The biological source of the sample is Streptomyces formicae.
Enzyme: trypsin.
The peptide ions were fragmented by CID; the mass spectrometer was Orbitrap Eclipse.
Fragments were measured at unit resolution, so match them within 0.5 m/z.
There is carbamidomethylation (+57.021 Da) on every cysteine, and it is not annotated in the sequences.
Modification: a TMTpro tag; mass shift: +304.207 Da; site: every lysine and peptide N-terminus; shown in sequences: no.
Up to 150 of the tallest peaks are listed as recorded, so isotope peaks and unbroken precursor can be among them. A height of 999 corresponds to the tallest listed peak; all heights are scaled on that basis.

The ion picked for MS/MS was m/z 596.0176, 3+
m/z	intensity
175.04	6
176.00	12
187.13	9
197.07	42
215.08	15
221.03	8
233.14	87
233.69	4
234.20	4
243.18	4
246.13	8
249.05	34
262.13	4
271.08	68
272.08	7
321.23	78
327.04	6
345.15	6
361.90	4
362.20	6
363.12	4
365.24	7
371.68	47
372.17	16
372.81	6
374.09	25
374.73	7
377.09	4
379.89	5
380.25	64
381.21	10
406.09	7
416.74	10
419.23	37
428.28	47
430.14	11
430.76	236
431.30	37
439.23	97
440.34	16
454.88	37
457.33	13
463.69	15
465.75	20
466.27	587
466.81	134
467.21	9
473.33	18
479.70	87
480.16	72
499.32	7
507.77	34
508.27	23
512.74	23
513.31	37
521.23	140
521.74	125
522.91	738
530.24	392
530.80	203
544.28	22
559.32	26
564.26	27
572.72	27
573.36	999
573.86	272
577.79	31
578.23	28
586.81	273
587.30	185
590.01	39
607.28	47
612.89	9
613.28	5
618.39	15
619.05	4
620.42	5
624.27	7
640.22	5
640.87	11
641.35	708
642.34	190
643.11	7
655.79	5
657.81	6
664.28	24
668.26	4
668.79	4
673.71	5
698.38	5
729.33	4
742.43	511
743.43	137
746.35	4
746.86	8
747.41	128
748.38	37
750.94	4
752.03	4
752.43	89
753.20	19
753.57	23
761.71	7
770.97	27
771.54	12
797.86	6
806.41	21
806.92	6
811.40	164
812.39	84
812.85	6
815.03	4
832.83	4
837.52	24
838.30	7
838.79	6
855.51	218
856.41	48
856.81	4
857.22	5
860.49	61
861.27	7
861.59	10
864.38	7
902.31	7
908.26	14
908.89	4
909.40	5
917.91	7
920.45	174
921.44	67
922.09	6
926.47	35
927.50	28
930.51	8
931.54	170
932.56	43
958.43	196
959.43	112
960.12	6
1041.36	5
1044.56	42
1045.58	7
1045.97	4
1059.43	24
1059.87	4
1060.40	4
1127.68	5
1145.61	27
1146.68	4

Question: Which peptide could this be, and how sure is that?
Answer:
#1 ALEELAITPAQVAR [confident, 99%]

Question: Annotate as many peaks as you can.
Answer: b(8)++ = 573.36; b(7)++ = 522.91; y(6) = 641.35; b(6)++ = 466.27; y(7) = 742.43; b(5)++ = 430.76; y(8) = 855.51; y(6) 13C = 642.34; b(6) = 931.54; y(7) 13C = 743.43; b(4) = 747.41; y(6)++ = 321.23; b(5) = 860.49; y(8) 13C = 856.41; y(7)++ = 371.68; y(8)++ = 428.28; b(6) 13C = 932.56; b(7) = 1044.56; b(4) 13C = 748.38; y(9) = 926.47; b(8) = 1145.61; b(12)++ = 770.97; y(8)-H2O = 837.52; y(5) = 544.28; b(7) 13C = 1045.58; b(8) 13C = 1146.68

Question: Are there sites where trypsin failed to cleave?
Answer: None.

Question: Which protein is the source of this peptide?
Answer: Aspartyl/glutamyl-tRNA(Asn/Gln) amidotransferase subunit B (gatB, A0A291QGN3), residues 385 to 398.

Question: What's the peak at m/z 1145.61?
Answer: The signal at m/z 1145.61 is annotated b(8): the first 8 residues (ALEELAIT), charge 1+.